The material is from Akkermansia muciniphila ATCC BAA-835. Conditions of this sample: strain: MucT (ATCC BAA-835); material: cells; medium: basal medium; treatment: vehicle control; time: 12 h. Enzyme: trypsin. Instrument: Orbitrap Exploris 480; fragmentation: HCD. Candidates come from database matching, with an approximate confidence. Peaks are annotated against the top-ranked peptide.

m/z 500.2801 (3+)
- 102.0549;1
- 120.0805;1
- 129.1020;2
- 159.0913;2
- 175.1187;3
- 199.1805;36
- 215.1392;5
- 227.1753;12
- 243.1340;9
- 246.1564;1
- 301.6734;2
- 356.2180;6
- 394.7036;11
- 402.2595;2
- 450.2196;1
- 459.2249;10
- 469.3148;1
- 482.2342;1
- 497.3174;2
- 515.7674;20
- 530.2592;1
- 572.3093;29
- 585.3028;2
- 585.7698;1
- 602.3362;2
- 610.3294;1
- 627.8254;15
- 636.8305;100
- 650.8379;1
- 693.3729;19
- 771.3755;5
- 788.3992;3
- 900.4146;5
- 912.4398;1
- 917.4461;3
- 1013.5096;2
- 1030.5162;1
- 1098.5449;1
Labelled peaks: 175.1187 y1, 246.1564 y2, 402.2595 y3, 602.3362 y5, 301.6734 y5^2, 788.3992 y7, 394.7036 y7^2, 917.4461 y8, 459.2249 y8^2, 515.7674 y9^2, 572.3093 y10^2, 636.8305 y11^2, 693.3729 y12^2, 227.1753 b2, 356.2180 b3, 771.3755 y7-17, 900.4146 y8-17, 450.2196 y8-18^2, 1013.5096 y9-17, 627.8254 y11-18^2, 199.1805 a2, 215.1392 IE-28 internal, 243.1340 IE internal, 102.0549 immonium E
Matches:
  LIELIEGEAERAR, 99%
Molecular formula: C64H111N19O22
Calculated monoisotopic mass: 1497.8151 Da
Explained intensity: 94%
Backbone bonds with an ion: 10 of 12
Taxon: Akkermansia muciniphila
Observed mass: 1497.818 Da